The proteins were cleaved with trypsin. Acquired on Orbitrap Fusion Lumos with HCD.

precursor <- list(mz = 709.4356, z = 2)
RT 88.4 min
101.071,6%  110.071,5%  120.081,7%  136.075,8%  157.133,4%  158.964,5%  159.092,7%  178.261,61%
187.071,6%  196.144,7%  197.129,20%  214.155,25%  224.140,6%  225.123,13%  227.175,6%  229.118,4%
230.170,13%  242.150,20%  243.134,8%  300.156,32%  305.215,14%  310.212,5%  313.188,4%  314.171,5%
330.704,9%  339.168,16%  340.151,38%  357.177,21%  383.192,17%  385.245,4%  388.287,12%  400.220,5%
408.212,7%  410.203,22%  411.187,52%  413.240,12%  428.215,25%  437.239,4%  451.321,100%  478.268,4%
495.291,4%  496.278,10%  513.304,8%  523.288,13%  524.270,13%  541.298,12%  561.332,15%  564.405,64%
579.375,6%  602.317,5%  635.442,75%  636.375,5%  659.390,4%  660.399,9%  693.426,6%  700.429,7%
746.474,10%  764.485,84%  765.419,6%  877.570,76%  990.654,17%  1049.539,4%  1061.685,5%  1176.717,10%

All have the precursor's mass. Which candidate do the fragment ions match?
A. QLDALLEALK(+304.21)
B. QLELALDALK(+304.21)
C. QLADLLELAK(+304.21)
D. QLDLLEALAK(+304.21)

Choice A (QLDALLEALK(+304.21)).

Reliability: almost certain, 99%
Peak annotations:
101.071 → a1+
187.071 → internal-DA
214.155 → a2+
224.140 → b2-H2O+
225.123 → b2-NH3+
227.175 → internal-LL
229.118 → internal-LD
242.150 → b2+
243.134 → internal-LE
300.156 → internal-LDA
305.215 → intact tag
314.171 → internal-LEA
339.168 → b3-H2O+
340.151 → b3-NH3+
357.177 → b3+
400.220 → a4+
410.203 → b4-H2O+
411.187 → b4-NH3+
413.240 → internal-LDAL
428.215 → b4+
451.321 → y1+
513.304 → a5+
523.288 → b5-H2O+
524.270 → b5-NH3+
541.298 → b5+
564.405 → y2+
635.442 → y3+
636.375 → b6-H2O+
700.429 → precursor-H2O++
746.474 → y4-H2O+
764.485 → y4+
765.419 → b7-H2O+
877.570 → y5+
990.654 → y6+
1061.685 → y7+
1176.717 → y8+